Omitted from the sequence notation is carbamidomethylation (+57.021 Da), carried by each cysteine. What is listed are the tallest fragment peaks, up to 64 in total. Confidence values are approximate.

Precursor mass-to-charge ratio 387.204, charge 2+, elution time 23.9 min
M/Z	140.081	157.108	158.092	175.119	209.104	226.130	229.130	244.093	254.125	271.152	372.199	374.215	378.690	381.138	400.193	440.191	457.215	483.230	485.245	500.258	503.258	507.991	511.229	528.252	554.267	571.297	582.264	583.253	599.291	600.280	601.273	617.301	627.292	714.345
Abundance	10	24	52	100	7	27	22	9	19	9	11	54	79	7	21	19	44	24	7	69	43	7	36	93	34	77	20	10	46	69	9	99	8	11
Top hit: RNEGAAR
How sure: firm
Modifications: none
Theoretical neutral mass: 772.3940 Da
Matched intensity: 87%
Cleavages seen: 6 of 6
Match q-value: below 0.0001
Protein match: Eukaryotic translation initiation factor 3 subunit F (EIF3F, O00303)
Location: 109-115
Measured neutral mass: 772.393 Da
Marked peaks:
m/z 175.119: y1
m/z 374.215: y4
m/z 503.258: y5
m/z 617.301: y6
m/z 271.152: b2
m/z 400.193: b3
m/z 457.215: b4
m/z 528.252: b5
m/z 599.291: b6
m/z 157.108: y1-18
m/z 158.092: y1-17
m/z 229.130: y2-17
m/z 485.245: y5-18
m/z 600.280: y6-17
m/z 254.125: b2-17
m/z 440.191: b4-17
m/z 511.229: b5-17
m/z 582.264: b6-17
m/z 372.199: a3
m/z 500.258: a5
m/z 571.297: a6
m/z 378.690: p-17(2+)
m/z 244.093: int(NE)

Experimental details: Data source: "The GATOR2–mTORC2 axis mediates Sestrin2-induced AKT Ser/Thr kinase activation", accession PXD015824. Species sampled: Homo sapiens. The sample: strain: HepG2; material: cell lysate; extract: anti-Flag pull-down; time: 24 h after adenovirus. Digestion: trypsin. Run on Orbitrap Fusion, fragmented with HCD.